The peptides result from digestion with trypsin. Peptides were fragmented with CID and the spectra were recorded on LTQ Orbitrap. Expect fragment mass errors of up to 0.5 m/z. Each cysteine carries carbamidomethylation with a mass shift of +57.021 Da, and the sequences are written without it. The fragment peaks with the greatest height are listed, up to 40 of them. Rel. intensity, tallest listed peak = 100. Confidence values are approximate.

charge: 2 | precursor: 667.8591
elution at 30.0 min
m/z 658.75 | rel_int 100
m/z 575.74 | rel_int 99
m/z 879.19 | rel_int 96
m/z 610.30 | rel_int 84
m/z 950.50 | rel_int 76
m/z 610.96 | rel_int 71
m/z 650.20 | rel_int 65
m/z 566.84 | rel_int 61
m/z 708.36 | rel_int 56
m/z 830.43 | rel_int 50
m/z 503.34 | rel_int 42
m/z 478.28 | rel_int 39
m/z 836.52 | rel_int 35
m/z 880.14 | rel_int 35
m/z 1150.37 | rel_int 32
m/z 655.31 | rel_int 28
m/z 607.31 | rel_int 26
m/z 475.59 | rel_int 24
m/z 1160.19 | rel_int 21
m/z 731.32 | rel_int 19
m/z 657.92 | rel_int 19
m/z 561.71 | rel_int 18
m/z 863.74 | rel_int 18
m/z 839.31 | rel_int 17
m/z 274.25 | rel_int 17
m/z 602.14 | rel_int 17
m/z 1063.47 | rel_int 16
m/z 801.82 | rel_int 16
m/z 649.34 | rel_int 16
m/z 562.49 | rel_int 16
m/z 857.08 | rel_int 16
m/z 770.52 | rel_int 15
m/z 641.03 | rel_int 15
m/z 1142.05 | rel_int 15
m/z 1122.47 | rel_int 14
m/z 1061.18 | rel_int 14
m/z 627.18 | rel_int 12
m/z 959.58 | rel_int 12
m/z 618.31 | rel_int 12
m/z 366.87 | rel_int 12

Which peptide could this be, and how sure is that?
ALSLNQTEGFVR - near certain

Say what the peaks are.
274.25: y2 +VR, 478.28: y4 +GF, 607.31: y5 +E, 708.36: y6 +T, 836.52: y7 +Q, 950.50: y8 +N, 1063.47: y9 +L, 575.74: y10^2 +S, 610.30: b6-NH3, 658.75: prec-H2O^2

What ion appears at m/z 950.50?
The peak at m/z 950.50 comes from y8, that is, the last 8 residues (NQTEGFVR), charge 1+.

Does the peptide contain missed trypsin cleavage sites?
No missed cleavages.